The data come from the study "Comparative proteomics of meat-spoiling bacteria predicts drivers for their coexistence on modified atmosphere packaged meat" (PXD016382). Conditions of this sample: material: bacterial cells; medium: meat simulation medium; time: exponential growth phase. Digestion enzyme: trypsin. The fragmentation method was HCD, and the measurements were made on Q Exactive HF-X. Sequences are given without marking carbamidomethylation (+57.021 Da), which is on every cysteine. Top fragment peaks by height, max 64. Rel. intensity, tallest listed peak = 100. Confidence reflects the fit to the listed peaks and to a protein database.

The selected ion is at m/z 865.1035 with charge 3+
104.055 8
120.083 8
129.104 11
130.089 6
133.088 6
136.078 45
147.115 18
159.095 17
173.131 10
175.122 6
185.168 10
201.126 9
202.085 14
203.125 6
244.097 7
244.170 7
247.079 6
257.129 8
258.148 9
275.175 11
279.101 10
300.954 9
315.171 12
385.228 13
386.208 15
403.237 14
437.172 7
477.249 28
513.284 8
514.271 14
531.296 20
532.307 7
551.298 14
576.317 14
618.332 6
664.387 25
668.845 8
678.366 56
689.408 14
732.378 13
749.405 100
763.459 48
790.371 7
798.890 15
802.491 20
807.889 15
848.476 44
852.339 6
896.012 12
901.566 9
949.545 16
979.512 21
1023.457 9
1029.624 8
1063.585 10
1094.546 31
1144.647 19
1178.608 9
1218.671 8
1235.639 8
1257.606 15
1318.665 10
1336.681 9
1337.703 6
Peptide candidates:
#1 SNLVHLVWNDGTYDMVAFQQQK (almost certain)
Modifications: none
Calculated mass: 2592.2431 Da
Precursor mass error: +17.6 ppm
Matched intensity: 74%
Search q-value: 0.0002
Peak labels:
ion	m/z
imm. M	104.055
imm. F	120.083
y1-H2O	129.104
y1-NH3	130.089
imm. Y	136.078
y1	147.115
imm. W	159.095
b2	202.085
internal DM	247.079
internal QQ	257.129
y2-NH3	258.148
y2	275.175
internal YD	279.101
b3	315.171
y3-NH3	386.208
y3	403.237
internal DGTY	437.172
y4-H2O	513.284
y4-NH3	514.271
y4	531.296
b5	551.298
b6	664.387
b12 2+	668.845
y5	678.366
y6-NH3	732.378
y6	749.405
b7	763.459
b14-H2O 2+	798.890
b14 2+	807.889
y7	848.476
b8	949.545
y8	979.512
b9	1063.585
y9	1094.546
b10	1178.608
b11	1235.639
y10	1257.606
b12-H2O	1318.665
b12	1336.681
Probable second peptide in the scan: LSASDIDQVILVGGSTR, charge 2, m/z 865.98; its peaks: y1 175.122, b2 201.126, y5 477.249, y6 576.317, y7 689.408, y8 802.491, y10 1029.624, y11 1144.647